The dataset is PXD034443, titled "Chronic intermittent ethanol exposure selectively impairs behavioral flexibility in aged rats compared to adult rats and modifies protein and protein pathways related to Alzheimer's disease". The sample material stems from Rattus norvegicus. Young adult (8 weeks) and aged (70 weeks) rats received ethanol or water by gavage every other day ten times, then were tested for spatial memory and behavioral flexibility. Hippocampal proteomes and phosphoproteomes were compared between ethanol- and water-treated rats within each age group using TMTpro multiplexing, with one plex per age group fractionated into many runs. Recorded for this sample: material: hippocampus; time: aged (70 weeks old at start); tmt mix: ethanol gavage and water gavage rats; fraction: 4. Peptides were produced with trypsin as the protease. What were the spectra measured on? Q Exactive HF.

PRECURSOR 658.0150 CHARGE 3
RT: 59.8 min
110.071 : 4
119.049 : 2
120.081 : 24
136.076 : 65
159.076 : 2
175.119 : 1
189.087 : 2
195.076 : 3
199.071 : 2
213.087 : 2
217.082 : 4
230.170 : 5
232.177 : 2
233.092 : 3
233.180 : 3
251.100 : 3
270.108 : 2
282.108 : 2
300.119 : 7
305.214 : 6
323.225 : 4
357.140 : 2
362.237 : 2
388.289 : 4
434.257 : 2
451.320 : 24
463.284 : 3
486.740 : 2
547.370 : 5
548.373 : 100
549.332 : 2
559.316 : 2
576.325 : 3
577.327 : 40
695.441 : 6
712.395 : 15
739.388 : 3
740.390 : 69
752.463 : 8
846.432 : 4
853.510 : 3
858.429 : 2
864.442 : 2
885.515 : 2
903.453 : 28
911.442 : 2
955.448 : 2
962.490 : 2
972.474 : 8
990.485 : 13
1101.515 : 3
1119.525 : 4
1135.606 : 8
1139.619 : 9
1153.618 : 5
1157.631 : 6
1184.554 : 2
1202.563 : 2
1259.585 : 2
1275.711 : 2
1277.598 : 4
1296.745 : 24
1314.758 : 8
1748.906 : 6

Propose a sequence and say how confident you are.
[+304.2071]-GTNYYSETGFPK[+304.2071]
How sure: firm

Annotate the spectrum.
548.373 [y2], 740.390 [b4], 136.076 [imm. Y], 577.327 [b3], 903.453 [b5], 120.081 [imm. F], 451.320 [y1], 712.395 [a4], 990.485 [b6], 752.463 [y4], 972.474 [b6-H2O], 305.214 [intact tag], 695.441 [y3], 1277.598 [b9], 1119.525 [b7], 217.082 [int SE], 463.284 [b2], 853.510 [y5], 1101.515 [b7-H2O], 251.100 [int YS], 233.092 [int YS-H2O], 189.087 [int SE-CO], 362.237 [b1], 559.316 [b3-H2O], 199.071 [int SE-H2O], 962.490 [a6], 1202.563 [b8-H2O], 549.332 [a3], 1259.585 [b9-H2O], 159.076 [int TG]